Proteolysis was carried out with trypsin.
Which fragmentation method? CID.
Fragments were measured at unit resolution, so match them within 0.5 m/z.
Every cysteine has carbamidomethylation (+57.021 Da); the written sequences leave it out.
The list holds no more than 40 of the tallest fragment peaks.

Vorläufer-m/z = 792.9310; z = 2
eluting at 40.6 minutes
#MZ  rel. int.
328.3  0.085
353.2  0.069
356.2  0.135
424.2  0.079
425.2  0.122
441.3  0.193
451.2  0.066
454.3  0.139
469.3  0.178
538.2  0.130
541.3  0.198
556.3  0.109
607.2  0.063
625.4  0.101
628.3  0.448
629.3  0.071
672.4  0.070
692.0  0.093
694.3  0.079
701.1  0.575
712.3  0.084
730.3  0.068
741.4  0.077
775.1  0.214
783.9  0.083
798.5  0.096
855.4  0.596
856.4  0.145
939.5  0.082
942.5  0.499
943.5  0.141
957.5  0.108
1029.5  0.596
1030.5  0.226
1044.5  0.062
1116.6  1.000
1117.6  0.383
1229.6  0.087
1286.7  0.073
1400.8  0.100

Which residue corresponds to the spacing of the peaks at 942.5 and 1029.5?
Gap: 87.0 | Match: serine (S) | Residue mass: 87.0

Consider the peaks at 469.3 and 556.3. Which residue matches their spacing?
The peaks are 87.0 apart, matching serine (S) with residue mass 87.0.

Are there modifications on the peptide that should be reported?
Yes. Modification entry: a heavy SILAC label on K18.

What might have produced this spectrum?
AIGGGLSSSGGLSSSTIK[Label:13C(6)]
Estimated confidence: confident, 99%
Other contenders: none

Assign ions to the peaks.
328.3 (a5); 356.2 (b5); 441.3 (a6); 451.2 (b6-H2O); 454.3 (y4); 469.3 (b6); 538.2 (b7-H2O); 541.3 (y5); 556.3 (b7); 625.4 (b8-H2O); 628.3 (y6); 629.3 (y6 isotope); 672.4 (y15^2+); 692.0 (y16-H2O^2+); 701.1 (y16^2+); 712.3 (b9-H2O); 730.3 (b9); 741.4 (y7); 783.9 (precursor-H2O^2+); 798.5 (y8); 855.4 (y9); 856.4 (y9 isotope); 939.5 (b12-H2O); 942.5 (y10); 943.5 (y10 isotope); 957.5 (b12); 1029.5 (y11); 1030.5 (y11 isotope); 1044.5 (b13); 1116.6 (y12); 1117.6 (y12 isotope); 1229.6 (y13); 1286.7 (y14); 1400.8 (y16)

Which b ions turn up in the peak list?
b5, b6, b7, b9, b12 and b13.

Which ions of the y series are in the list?
y4, y5, y6, y7, y8, y9, y10, y11, y12, y13, y14, y15 and y16.